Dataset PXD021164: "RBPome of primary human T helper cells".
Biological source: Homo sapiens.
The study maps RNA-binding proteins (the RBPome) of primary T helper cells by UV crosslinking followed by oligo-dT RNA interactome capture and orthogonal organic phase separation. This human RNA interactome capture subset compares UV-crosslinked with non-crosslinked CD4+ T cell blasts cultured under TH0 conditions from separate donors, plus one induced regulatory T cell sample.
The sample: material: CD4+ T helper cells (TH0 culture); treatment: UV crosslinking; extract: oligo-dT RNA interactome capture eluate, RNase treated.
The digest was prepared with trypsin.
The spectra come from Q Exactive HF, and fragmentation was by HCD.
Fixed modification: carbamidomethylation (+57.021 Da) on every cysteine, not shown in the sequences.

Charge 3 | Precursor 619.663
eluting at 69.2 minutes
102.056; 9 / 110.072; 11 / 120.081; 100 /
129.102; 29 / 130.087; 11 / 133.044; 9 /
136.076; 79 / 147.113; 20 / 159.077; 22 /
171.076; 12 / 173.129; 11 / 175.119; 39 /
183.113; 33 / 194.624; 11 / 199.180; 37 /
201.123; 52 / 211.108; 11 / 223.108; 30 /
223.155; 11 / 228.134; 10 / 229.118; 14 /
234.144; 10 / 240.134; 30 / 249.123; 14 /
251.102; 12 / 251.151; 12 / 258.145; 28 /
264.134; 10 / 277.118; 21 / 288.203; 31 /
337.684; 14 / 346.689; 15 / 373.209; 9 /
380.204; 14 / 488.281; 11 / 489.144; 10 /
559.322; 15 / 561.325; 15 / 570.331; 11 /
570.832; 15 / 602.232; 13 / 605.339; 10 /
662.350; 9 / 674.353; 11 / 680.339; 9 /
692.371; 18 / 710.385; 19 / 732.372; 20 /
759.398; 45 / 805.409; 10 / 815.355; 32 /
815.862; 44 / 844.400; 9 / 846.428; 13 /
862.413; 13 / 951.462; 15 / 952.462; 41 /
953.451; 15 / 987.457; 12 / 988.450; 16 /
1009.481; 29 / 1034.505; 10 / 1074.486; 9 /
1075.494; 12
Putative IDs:
1. HIISATSLSTSPTELGSR, 0.90
Modifications: none
Molecular formula: C78H133N23O29
Share of listed intensity explained: 18%
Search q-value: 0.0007
Protein match: Protein PRRC2B (PRRC2B, Q5JSZ5)
Species: Homo sapiens
Fragment ions: imm E 102.056; imm H 110.072; y1 175.119; a2 223.155; b2 251.151; b7-H2O^2 346.689; y7^2 380.204; b6-H2O 605.339; y6 662.350; b7-H2O 692.371; b7 710.385; y7 759.398; y8 846.428; y10 1034.505